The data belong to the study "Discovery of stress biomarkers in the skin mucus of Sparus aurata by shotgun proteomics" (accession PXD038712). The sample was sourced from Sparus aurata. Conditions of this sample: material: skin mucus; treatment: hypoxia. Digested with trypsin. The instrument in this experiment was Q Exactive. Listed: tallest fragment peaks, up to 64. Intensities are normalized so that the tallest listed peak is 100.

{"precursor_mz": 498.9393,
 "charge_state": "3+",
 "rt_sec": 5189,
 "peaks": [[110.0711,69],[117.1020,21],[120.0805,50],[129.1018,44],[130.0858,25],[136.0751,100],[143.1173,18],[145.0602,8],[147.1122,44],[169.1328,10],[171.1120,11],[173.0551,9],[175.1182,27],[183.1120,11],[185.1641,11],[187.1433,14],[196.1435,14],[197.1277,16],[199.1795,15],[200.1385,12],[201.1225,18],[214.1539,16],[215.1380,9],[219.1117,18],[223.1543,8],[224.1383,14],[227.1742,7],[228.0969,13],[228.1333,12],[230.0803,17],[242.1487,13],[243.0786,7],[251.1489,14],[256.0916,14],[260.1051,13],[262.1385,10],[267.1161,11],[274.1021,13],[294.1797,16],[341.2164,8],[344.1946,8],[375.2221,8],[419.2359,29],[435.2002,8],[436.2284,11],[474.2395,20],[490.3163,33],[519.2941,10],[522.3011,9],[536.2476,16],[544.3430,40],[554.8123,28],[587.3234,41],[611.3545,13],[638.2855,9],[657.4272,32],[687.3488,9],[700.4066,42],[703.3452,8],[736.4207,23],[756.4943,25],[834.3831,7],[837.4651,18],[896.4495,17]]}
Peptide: DGTLASLHLINANR - near certain
PTMs: none | Calculated monoisotopic mass: 1493.7950 Da | Error: +0.7 ppm | Cleavages seen: 9 of 13
Peak assignments: y1 at 175.1182, y4 at 474.2395, y5 at 587.3234, y6 at 700.4066, y7 at 837.4651, y7^2 at 419.2359, y9^2 at 519.2941, y10^2 at 554.8123, y11^2 at 611.3545, b2 at 173.0551, b3 at 274.1021, b3-H2O at 256.0916, a2 at 145.0602, int LIN at 341.2164, H immonium at 110.0711